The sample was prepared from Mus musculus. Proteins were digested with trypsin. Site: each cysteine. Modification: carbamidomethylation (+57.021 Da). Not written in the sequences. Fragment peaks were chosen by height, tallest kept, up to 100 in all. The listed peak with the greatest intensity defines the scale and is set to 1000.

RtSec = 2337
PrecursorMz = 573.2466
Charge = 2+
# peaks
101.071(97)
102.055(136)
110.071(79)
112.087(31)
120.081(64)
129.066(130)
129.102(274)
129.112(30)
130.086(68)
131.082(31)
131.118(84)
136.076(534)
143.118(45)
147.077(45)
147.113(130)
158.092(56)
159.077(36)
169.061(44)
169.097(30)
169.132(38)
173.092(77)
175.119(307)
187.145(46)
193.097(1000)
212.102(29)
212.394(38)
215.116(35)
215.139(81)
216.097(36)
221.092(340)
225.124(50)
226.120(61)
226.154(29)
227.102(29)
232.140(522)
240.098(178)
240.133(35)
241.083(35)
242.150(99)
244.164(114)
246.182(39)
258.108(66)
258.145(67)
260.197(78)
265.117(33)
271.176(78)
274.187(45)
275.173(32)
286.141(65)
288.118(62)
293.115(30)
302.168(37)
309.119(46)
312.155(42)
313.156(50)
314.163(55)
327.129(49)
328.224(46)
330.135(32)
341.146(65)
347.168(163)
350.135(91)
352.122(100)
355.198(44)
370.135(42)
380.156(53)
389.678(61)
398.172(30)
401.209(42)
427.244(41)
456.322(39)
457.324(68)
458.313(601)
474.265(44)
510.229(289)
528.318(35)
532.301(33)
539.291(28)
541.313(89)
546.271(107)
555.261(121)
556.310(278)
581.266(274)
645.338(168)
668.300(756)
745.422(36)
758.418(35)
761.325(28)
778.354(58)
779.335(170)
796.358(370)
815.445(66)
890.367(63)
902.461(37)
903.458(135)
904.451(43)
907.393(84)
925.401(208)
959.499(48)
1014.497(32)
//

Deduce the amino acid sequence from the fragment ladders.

Precursor record: m/z 573.2466 | charge 2+ | neutral mass 1144.479 Da.

Reading the y ions from the C-terminus, with water plus a proton (19.018) as the start:
y1 175.119: +156.101 = R
y2 232.140: +57.021 = G
y3 347.168: +115.028 = D
y4 510.229: +163.061 = Y
y5 581.266: +71.037 = A
y6 668.300: +87.034 = S
y7 796.358: +128.058 = Q
y8 925.401: +129.043 = E
From the last y ion to the whole peptide (MH+): 220.08 = perhaps G + Y (order unknown)

b ions in order from the N-terminus, measured from a proton (1.007):
b2 221.092: +220.085 = perhaps G + Y (order unknown)
b3 350.135: +129.043 = E

Reading, N- to C-terminus: (220.085 Da)EQSAYDGR (unresolved stretches are given as masses).

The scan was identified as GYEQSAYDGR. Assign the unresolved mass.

220.085 = GY (calculated 220.085)
Its calculated mass is 1144.479 Da, and the precursor gives 1144.479.

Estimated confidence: 0.99
Marked peaks: imm. Q 101.071 | imm. E 102.055 | imm. R-NH3 112.087 | imm. R 129.112 | int SA-CO 131.082 | imm. Y 136.076 | y1-NH3 158.092 | int SA 159.077 | y1 175.119 | a2 193.097 | y2-NH3 215.116 | int QS 216.097 | b2 221.092 | y2 232.140 | int EQ-H2O 240.098 | int EQ 258.108 | int YE-CO 265.117 | int YE 293.115 | y3 347.168 | b3 350.135 | y7-H2O(2+) 389.678 | y4 510.229 | y5 581.266 | y6 668.300 | y7-H2O 778.354 | y7-NH3 779.335 | y7 796.358 | y8-H2O 907.393 | y8 925.401